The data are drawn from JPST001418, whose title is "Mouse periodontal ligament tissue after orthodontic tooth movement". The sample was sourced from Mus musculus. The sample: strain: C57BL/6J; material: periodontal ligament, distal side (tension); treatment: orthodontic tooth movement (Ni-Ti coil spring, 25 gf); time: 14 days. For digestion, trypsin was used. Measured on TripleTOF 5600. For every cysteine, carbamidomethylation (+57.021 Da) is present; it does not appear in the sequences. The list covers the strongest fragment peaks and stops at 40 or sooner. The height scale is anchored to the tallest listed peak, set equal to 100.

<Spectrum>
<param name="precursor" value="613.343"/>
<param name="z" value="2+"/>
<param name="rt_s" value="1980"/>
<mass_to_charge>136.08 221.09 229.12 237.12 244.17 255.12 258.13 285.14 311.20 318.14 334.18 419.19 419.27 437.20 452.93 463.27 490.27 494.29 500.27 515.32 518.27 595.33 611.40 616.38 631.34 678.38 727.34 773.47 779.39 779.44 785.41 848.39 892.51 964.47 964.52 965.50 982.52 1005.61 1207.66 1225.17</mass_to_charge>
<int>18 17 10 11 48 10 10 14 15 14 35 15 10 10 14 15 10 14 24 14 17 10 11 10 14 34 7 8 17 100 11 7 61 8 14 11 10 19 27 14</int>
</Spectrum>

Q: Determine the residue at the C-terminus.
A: Lysine, written K.

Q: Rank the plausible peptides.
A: YGLLTYATVPK, 99%

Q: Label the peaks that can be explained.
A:
136.08 → Imm-Y
221.09 → b2+
244.17 → y2+
334.18 → b3+
437.20 → int. TYAT
494.29 → y9-H2O++
515.32 → y5+
678.38 → y6+
779.44 → y7+
892.51 → y8+
964.52 → b9-H2O+
982.52 → b9+
1005.61 → y9+

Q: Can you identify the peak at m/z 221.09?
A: Ion: b2+. m/z: 221.09. Corresponds to the first 2 residues (YG), charge 1+.